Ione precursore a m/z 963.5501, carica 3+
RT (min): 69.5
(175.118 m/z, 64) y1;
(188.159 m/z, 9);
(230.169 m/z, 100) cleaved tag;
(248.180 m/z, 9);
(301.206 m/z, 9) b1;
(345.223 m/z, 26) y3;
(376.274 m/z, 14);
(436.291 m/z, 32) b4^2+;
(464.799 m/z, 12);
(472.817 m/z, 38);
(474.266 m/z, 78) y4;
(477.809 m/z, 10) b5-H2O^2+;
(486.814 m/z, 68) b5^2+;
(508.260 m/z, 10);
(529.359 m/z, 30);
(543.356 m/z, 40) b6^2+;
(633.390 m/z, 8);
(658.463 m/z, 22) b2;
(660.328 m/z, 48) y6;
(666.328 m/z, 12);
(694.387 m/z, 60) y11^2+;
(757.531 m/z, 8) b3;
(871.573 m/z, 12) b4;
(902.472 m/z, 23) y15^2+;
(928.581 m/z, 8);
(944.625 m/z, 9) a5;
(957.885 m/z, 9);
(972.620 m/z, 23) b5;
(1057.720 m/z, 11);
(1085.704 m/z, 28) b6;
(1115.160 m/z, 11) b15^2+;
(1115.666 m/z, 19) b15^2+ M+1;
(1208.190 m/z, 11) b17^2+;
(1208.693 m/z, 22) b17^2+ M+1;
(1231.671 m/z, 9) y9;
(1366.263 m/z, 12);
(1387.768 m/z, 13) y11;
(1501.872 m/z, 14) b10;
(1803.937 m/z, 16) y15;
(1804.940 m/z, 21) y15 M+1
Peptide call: [TMT6plex]-AK[TMT6plex]VNTIPGFDGVVK[TMT6plex]DADEAVR
Confidence in the match: 99%
Modified residues: a TMT 6/10/11-plex tag on the N-terminus, a TMT 6/10/11-plex tag on K2 and a TMT 6/10/11-plex tag on K14 | Elemental formula: C120[13C]12H217N30[15N]3O38 | Precursor mass error: -3.2 ppm | Intensity explained: 81% | Bonds covered: 12 of 20 | From protein: Propionyl-CoA carboxylase alpha chain, mitochondrial (Pcca, Q91ZA3) | Residues whose order the peaks leave open: P7-D10, G11-V12, V13-D15, A16-D17, A19-V20

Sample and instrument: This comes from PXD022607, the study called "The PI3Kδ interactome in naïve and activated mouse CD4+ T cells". Source organism: Mus musculus. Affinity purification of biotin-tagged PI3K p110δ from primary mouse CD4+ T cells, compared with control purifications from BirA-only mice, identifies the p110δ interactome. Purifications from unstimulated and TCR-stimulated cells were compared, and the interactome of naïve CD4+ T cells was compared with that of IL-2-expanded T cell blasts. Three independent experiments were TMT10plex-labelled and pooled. Sample details: material: CD4+ T cell blasts; extract: streptavidin affinity purification; mixed: p110δ-AviTag vs control pull-down, unstimulated vs TCR-stimulated. Cleavage enzyme: trypsin. The mass spectrometer used was Q Exactive Plus, with HCD as the fragmentation method.